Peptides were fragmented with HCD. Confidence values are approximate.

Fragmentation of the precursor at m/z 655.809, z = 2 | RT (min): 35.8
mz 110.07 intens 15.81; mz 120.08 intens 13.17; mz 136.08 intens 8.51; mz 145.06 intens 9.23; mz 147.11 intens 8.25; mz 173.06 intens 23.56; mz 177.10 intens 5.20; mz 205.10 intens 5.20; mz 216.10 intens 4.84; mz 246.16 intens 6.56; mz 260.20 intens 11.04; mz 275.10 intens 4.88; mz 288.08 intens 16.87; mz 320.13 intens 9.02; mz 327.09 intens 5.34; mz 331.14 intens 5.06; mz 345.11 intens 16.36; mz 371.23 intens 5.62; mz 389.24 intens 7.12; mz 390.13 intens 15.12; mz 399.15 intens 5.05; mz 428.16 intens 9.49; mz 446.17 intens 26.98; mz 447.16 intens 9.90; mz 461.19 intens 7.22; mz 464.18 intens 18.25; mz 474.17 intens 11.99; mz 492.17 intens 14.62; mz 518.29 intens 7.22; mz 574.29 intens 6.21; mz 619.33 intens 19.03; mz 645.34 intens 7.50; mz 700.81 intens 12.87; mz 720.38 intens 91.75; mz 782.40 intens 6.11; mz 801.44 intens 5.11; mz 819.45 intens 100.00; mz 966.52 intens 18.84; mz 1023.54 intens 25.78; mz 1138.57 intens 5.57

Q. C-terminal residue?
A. Lysine, symbol K.

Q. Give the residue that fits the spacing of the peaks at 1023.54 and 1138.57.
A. The gap amounts to 115.03; the matching residue is aspartate (D) at residue mass 115.03.

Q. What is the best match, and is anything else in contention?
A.
- DGDGFVTTEELK - secure

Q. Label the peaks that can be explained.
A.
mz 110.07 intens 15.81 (none); mz 120.08 intens 13.17 (F immonium); mz 136.08 intens 8.51 (none); mz 145.06 intens 9.23 (a2); mz 147.11 intens 8.25 (y1); mz 173.06 intens 23.56 (b2); mz 177.10 intens 5.20 (int(GF-28)); mz 205.10 intens 5.20 (int(GF)); mz 216.10 intens 4.84 (none); mz 246.16 intens 6.56 (none); mz 260.20 intens 11.04 (y2); mz 275.10 intens 4.88 (none); mz 288.08 intens 16.87 (b3); mz 320.13 intens 9.02 (int(DGF)); mz 327.09 intens 5.34 (b4-18); mz 331.14 intens 5.06 (none); mz 345.11 intens 16.36 (b4); mz 371.23 intens 5.62 (y3-18); mz 389.24 intens 7.12 (y3); mz 390.13 intens 15.12 (none); mz 399.15 intens 5.05 (none); mz 428.16 intens 9.49 (none); mz 446.17 intens 26.98 (none); mz 447.16 intens 9.90 (none); mz 461.19 intens 7.22 (int(TTEE)); mz 464.18 intens 18.25 (a5); mz 474.17 intens 11.99 (b5-18); mz 492.17 intens 14.62 (b5); mz 518.29 intens 7.22 (y4); mz 574.29 intens 6.21 (none); mz 619.33 intens 19.03 (y5); mz 645.34 intens 7.50 (none); mz 700.81 intens 12.87 (none); mz 720.38 intens 91.75 (y6); mz 782.40 intens 6.11 (none); mz 801.44 intens 5.11 (y7-18); mz 819.45 intens 100.00 (y7); mz 966.52 intens 18.84 (y8); mz 1023.54 intens 25.78 (y9); mz 1138.57 intens 5.57 (y10)

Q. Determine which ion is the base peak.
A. That's y7 at m/z 819.45, in other words the last 7 residues (VTTEELK), charge 1+.

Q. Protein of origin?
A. Reticulocalbin-1 (RCN1, Q15293), residues 94 to 105.

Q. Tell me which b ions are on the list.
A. b2, b3, b4 and b5.